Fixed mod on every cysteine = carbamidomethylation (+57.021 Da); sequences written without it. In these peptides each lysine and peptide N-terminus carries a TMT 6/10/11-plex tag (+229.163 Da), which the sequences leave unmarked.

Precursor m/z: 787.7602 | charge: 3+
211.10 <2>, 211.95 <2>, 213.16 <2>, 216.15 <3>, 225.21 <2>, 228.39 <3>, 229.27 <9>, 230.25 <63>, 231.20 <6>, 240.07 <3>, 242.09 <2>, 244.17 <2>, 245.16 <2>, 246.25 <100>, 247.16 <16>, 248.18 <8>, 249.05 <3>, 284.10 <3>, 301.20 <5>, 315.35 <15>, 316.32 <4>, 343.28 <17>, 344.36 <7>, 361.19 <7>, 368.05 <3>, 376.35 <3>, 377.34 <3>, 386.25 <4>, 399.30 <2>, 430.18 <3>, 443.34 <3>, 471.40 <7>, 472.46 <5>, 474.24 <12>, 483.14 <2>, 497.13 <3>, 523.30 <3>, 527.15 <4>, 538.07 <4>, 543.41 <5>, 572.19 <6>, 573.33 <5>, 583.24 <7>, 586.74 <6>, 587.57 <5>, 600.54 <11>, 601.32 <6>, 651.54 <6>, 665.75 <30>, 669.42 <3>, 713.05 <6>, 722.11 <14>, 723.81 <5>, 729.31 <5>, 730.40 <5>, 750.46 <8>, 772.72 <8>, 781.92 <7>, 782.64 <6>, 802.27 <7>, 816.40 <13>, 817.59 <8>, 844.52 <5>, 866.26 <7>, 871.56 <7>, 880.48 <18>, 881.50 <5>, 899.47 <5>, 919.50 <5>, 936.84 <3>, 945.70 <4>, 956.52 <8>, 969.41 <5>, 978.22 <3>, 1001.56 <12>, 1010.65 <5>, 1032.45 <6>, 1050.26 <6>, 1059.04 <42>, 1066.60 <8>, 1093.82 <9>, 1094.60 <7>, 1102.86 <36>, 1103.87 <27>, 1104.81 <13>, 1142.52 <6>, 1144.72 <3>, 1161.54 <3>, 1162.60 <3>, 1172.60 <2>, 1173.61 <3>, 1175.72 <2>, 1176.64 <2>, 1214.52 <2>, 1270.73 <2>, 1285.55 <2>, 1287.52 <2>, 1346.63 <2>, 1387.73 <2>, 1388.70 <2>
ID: LQEENKELTSQLEDAR
Confidence: 99%
Could also be: none in contention
Modifications: only the fixed ones; Molecular formula: C94[13C]8H171N25[15N]2O36; Calculated mass: 2360.2589 Da; Error: -0.1 ppm; Intensity explained: 38%; Protein's organism: Mus musculus; Observed mass: 2360.259 Da; Order taken from the database: L1-Q2, E4-K6, L12-E13, A15-R16
Fragment ions:
246.25 → y2
361.19 → y3
919.50 → y8
1161.54 → y10
471.40 → b2
600.54 → b3
665.75 → b7++
722.11 → b8++
772.72 → b9++
816.40 → b10++
880.48 → b11++
1059.04 → b14++
229.27 → y2-NH3
315.35 → a1
443.34 → a2
343.28 → b1 or y3-H2O
1162.60 → y10 M+1

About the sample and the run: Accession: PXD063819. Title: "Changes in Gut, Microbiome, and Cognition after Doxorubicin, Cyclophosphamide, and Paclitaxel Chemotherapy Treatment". Source species: Mus musculus. The protein sample was treated with trypsin for digestion. Source instrument: Orbitrap Eclipse. Fragment tolerance: 0.5 m/z.